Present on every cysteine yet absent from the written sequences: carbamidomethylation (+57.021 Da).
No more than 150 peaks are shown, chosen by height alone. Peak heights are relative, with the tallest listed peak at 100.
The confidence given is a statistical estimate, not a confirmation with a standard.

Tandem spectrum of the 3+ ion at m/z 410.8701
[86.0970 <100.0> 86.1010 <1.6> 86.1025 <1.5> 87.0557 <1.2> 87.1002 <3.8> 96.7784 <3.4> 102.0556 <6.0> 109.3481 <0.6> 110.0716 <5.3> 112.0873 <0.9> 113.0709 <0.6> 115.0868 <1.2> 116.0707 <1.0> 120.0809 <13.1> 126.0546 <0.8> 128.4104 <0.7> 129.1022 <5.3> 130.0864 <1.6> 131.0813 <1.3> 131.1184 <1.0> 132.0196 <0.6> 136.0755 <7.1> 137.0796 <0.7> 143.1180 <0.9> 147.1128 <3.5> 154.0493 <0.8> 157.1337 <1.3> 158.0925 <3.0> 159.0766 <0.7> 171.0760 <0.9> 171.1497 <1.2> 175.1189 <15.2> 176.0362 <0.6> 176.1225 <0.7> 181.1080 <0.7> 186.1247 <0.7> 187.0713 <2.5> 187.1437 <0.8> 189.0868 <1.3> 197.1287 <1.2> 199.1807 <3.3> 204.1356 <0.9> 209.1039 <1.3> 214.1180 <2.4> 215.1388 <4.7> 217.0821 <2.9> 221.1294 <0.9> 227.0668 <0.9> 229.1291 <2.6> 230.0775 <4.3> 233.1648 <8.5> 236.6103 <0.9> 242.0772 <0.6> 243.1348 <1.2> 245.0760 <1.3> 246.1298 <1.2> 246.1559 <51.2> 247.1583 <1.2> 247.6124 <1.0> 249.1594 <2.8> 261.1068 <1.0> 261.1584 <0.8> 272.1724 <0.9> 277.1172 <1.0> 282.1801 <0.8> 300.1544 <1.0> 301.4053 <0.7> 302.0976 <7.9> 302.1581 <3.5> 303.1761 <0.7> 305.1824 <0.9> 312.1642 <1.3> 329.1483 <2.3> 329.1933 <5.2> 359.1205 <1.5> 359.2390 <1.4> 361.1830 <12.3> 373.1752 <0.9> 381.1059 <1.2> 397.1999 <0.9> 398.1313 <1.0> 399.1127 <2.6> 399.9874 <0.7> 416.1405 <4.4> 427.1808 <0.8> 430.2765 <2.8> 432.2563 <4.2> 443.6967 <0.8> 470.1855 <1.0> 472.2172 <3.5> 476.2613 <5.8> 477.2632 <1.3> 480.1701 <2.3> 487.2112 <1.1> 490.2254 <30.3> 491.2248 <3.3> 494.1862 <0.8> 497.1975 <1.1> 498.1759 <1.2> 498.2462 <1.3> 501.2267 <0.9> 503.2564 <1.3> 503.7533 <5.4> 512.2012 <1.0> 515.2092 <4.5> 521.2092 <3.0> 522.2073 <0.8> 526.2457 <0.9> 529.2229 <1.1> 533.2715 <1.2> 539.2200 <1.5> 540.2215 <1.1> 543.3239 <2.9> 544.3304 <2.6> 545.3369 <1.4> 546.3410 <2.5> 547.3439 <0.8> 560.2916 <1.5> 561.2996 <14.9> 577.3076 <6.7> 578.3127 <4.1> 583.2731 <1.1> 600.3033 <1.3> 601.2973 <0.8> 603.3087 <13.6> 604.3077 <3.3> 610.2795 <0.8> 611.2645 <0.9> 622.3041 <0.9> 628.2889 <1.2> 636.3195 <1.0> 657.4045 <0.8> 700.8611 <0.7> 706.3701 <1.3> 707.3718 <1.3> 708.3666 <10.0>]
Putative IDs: {"VNDEGIIEDAR": "confident"}
Monoisotopic mass: 1229.5888 Da
Error: -0.3 ppm
Share of listed intensity explained: 60%
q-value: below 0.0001
Source protein: Iron-sulfur cluster assembly scaffold protein IscU (iscU, P0ACD6)
Taxon: Escherichia coli
Neutral mass: 1229.588 Da
Stretches of unproven order: V1-N2, E4-G5
Assigned peaks: 86.0970 imm. L/I | 246.1559 y(2)+ | 490.2254 y(4)+ | 175.1189 y(1)+ | 603.3087 y(5)+ | 361.1830 y(3)+ | 302.0976 int(DEG) | 102.0556 imm. E | 215.1388 int(IE-CO) | 515.2092 b(5)+ | 416.1405 int(NDEG) | 230.0775 int(ND) | 302.1581 y(5)++ | 472.2172 y(4)-H2O+ | 604.3077 y(5)+ isotope | 491.2248 y(4)+ isotope | 158.0925 y(1)-NH3+ | 217.0821 int(DE-CO) | 229.1291 y(2)-NH3+ | 187.0713 int(EG) | 214.1180 b(2)+ | 329.1483 b(3)+ | 359.1205 int(NDE) | 245.0760 int(DE) | 243.1348 int(IE) | 628.2889 b(6)+ | 87.0557 imm. N | 247.1583 y(2)+ isotope | 497.1975 b(5)-H2O+ | 487.2112 a(5)+ | 300.1544 int(EGI) | 227.0668 int(DE-H2O) | 236.6103 y(4)-H2O++ | 611.2645 b(6)-NH3+ | 112.0873 imm. R-NH3 | 610.2795 b(6)-H2O+ | 186.1247 a(2)+ | 159.0766 int(EG-CO) | 176.1225 y(1)+ isotope

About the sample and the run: Organisms in this study: Escherichia coli and Bacillus subtilis subsp. subtilis 6051-HGW. The sample: strain: K12; material: cells; medium: M9 minimal medium with glucose; treatment: glucose-2-13C labeling; dose: 0% 13C2 glucose (natural abundance). For digestion, trypsin was used. Spectra were recorded on Q Exactive Plus using HCD fragmentation.